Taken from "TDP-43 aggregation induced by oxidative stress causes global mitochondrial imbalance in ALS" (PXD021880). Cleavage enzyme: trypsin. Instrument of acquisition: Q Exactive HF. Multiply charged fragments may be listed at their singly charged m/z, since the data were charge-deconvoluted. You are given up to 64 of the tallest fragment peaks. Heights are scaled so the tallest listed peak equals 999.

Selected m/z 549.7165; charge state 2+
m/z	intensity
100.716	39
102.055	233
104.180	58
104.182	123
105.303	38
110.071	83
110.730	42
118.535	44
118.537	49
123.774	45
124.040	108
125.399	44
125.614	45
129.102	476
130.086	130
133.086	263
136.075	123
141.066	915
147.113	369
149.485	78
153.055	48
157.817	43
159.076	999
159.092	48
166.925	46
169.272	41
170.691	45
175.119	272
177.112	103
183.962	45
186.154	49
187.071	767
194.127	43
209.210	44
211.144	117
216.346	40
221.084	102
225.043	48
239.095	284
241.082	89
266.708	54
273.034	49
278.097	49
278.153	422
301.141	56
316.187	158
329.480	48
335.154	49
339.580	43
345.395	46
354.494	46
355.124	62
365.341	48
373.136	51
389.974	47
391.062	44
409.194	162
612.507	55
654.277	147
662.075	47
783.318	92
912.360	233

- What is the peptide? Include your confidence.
  GEEENMMMK
Confidence: firm

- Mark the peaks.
  - y1, 147.113
- y2, 278.153
- y3, 409.194
- y5, 654.277
- y6, 783.318
- y7, 912.360
- b2, 187.071
- y1-H2O, 129.102
- y1-NH3, 130.086
- a2, 159.076
- internal EEN-H2O, 355.124
- internal EEN, 373.136
- immonium E, 102.055

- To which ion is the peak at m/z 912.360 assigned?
  At m/z 912.360 the ion is y7, which denotes the last 7 residues (EENMMMK), charge 1+.